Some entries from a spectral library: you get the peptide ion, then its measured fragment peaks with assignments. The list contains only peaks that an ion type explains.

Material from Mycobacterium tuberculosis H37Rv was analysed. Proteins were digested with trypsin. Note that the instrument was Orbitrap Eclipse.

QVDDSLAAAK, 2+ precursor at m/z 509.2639
  129.1018 443 (y(1)-18)
  130.0858 285 (y(1)-17)
  147.1125 440 (y(1))
  200.1390 594 (a(2))
  203.0658 146 (internal DS)
  211.1075 243 (b(2)-17)
  218.1501 502 (y(2))
  231.0609 122 (internal DD)
  289.1873 468 (y(3))
  325.1509 127 (b(3)-18)
  326.1343 111 (b(3)-17)
  360.2250 529 (y(4))
  445.2388 109 (y(9)(2+))
  473.3084 231 (y(5))
  500.2601 999 (prec-18(2+))
  528.1981 170 (b(5)-17)
  560.3431 495 (y(6))
  640.2928 219 (b(6)-18)
  675.3679 397 (y(7))
  711.3310 446 (b(7)-18)
  772.3790 127 (y(8)-18)
  782.3693 324 (b(8)-18)
  790.3953 925 (y(8))
  889.4576 122 (y(9))
Probability: 0.99

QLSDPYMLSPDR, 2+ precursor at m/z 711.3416
  136.0751 69 (Imm-Y)
  173.1286 50 (internal LS-28)
  175.1189 305 (y(1))
  201.1240 70 (internal LS)
  214.1552 239 (a(2))
  224.1400 88 (b(2)-18)
  225.1244 71 (b(2)-17)
  233.1291 94 (internal PY-28)
  242.1505 97 (b(2))
  261.1258 64 (internal PY)
  267.1168 75 (internal YM-28)
  295.1102 51 (internal YM)
  329.1845 54 (b(3))
  387.1997 158 (y(3))
  392.1638 55 (internal PYM)
  426.1998 257 (b(4)-18)
  474.2319 260 (y(4))
  489.7388 121 (y(8)(2+))
  524.2401 89 (b(5)-17)
  587.3156 221 (y(5))
  687.3059 94 (b(6)-17)
  702.3387 277 (prec-18(2+))
  718.3583 204 (y(6))
  881.4238 114 (y(7))
  978.4722 999 (y(8))
  1093.5032 104 (y(9))
  1180.5337 443 (y(10))
Probability: 0.99